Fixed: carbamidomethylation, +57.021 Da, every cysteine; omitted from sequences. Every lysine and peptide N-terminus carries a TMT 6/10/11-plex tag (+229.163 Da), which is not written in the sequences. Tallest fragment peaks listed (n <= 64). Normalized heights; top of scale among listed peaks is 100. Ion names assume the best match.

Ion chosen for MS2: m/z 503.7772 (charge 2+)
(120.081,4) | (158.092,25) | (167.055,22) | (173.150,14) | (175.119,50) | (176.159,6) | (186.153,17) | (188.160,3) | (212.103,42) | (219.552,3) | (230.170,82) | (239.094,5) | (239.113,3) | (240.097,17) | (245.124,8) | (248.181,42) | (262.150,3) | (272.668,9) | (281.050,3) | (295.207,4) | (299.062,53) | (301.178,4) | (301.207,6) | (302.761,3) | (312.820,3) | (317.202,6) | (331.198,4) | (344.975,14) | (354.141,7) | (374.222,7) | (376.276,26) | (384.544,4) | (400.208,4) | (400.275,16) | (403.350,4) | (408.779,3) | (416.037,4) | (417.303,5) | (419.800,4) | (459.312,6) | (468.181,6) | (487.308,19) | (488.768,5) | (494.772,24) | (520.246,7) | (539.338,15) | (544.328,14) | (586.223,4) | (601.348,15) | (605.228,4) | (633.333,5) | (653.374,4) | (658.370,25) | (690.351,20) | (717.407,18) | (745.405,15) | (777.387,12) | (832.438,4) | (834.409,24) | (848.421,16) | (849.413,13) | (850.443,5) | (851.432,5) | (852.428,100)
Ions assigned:
whole tag: 230.170
y1: 175.119
b6: 658.370
y1-NH3: 158.092
prec-H2O++: 494.772
y8: 690.351
b3: 487.308
a7: 717.407
b5: 601.348
b7: 745.405
b4: 544.328
y2-NH3: 245.124
y6: 520.246
b2: 374.222
b1: 317.202
a3: 459.312
y7: 633.333
b8: 832.438
y2: 262.150
Suggested sequence: SGLGGGSSR
Probability correct: 0.99
Competing matches: none in contention
Elemental formula: C37[13C]4H72N13[15N]O15 | Error: -0.8 ppm | Explained intensity: 38% | Bond coverage: 8 of 8 | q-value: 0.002 | Taxon: Homo sapiens | Observed mass: 1005.540 Da | Termini: one end was not made by the enzyme | Residues whose order the peaks leave open: none

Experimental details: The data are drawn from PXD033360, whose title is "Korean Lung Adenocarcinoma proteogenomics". The sample comes from Homo sapiens. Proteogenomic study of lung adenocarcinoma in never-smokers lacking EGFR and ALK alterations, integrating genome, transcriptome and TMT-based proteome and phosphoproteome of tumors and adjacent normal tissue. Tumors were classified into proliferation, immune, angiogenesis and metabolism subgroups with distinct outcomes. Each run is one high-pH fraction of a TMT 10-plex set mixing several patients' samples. Sample conditions: material: lung tissue; clinical group: never-smoker lung adenocarcinoma without EGFR or ALK alteration; extract: tryptic peptides, high-pH reversed-phase fraction, global proteome; fraction: 10. Proteins were proteolysed with trypsin. Spectra were recorded on Q Exactive using HCD fragmentation.